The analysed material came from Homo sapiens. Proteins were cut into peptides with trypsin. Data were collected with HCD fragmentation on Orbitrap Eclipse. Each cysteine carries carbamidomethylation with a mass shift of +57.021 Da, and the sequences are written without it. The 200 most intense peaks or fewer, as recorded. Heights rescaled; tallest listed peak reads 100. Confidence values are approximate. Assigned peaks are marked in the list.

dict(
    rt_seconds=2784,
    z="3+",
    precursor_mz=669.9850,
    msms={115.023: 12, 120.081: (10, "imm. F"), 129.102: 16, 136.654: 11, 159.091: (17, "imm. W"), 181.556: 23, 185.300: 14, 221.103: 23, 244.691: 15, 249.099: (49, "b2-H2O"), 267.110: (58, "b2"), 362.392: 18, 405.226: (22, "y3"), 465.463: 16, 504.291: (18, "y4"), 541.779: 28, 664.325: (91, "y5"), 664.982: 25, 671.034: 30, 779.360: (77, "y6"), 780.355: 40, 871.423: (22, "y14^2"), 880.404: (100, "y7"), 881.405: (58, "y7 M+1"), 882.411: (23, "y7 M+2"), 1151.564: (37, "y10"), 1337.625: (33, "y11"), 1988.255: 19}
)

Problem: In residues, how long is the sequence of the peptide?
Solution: 16 residues long.

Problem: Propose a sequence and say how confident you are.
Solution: EHFEKWGTLTDCVVMR
Match confidence: almost certain

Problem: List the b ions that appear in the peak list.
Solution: b2.

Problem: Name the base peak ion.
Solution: m/z 880.404 is labelled y7, which refers to the last 7 residues (TDCVVMR), charge 1+.

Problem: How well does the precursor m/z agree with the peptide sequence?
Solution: The calculated m/z comes out at 669.9854, for an error of -0.5 ppm.

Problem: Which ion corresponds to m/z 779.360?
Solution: Peak at m/z 779.360, assigned y6: the last 6 residues (DCVVMR), charge 1+.